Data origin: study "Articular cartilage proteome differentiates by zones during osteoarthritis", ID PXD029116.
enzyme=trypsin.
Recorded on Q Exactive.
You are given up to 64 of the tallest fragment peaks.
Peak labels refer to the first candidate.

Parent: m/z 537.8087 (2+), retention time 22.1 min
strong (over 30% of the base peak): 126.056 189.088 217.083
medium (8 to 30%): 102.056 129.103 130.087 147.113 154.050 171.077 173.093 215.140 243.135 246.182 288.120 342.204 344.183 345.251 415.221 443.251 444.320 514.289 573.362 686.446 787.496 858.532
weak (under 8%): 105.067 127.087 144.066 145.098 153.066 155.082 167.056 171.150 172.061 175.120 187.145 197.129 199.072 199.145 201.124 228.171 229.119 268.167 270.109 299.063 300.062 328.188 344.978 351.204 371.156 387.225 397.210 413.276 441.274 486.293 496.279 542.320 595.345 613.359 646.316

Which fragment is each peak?
- E immonium, 102.056
- y1-H2O, 129.103
- y1-NH3, 130.087
- int AT-CO, 145.098
- y1, 147.113
- int AT-H2O, 155.082
- int VV-CO, 171.150
- int AT, 173.093
- int TL-CO, 187.145
- a2, 189.088
- int TL-H2O, 197.129
- b2-H2O, 199.072
- int VV, 199.145
- int EV-CO, 201.124
- int TL, 215.140
- b2, 217.083
- y2-H2O, 228.171
- int EV, 229.119
- int LE, 243.135
- y2, 246.182
- b3-H2O, 270.109
- b3, 288.120
- int EVV, 328.188
- int LEV, 342.204
- int TLE, 344.183
- y3, 345.251
- b4-H2O, 371.156
- int EATL, 415.221
- int LEVV, 441.274
- int TLEV, 443.251
- y4, 444.320
- y5, 573.362
- y6, 686.446
- y7, 787.496
- y8, 858.532

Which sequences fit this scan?
1. SEATLEVVVK (0.99)

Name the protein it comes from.
Aggrecan core protein (ACAN, P16112), residues 142 to 151.

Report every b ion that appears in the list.
b2 and b3.